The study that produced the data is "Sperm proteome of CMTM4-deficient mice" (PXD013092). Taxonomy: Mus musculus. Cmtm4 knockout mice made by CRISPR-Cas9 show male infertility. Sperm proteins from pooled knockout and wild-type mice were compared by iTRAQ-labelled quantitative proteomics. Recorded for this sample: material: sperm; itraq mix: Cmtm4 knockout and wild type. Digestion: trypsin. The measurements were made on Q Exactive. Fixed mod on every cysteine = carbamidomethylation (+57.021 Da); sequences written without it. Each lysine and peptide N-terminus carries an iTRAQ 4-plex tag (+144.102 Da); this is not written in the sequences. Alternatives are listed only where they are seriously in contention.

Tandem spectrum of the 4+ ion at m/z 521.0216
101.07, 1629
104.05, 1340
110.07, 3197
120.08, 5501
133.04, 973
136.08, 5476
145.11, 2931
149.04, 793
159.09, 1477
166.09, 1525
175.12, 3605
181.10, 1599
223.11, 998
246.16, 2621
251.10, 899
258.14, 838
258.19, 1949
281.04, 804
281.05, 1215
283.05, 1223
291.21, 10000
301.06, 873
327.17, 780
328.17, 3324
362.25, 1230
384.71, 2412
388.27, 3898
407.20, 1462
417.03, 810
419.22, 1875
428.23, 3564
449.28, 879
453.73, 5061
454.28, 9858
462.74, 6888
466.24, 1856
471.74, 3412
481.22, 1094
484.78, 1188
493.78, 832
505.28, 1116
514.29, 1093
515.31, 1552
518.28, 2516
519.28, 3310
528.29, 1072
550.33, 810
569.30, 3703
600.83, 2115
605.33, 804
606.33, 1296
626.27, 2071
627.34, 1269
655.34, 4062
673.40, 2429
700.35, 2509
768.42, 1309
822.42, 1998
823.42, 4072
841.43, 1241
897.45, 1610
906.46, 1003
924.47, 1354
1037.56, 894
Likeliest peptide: MLEHLSSLPTQMDYK
Confidence in the match: confident
Calculated mass: 2080.0577 Da
Precursor error: -0.2 ppm
Share of listed intensity explained: 53%
Precursor neutral mass: 2080.057 Da
Ion assignments: 101.07 -> imm. Q, 104.05 -> imm. M, 110.07 -> imm. H, 136.08 -> imm. Y, 145.11 -> whole tag, 291.21 -> y(1)+, 327.17 -> internal-PTQ, 328.17 -> b(4)++, 384.71 -> b(5)++, 419.22 -> b(6)-H2O++, 428.23 -> b(6)++, 454.28 -> y(2)+, 462.74 -> b(7)-H2O++, 471.74 -> b(7)++, 518.28 -> b(3)+, 519.28 -> b(8)-H2O++, 528.29 -> b(8)++, 569.30 -> y(3)+, 627.34 -> b(10)++, 655.34 -> b(4)+, 700.35 -> y(4)+, 768.42 -> b(5)+, 924.47 -> b(7)-H2O+, 1037.56 -> b(8)-H2O+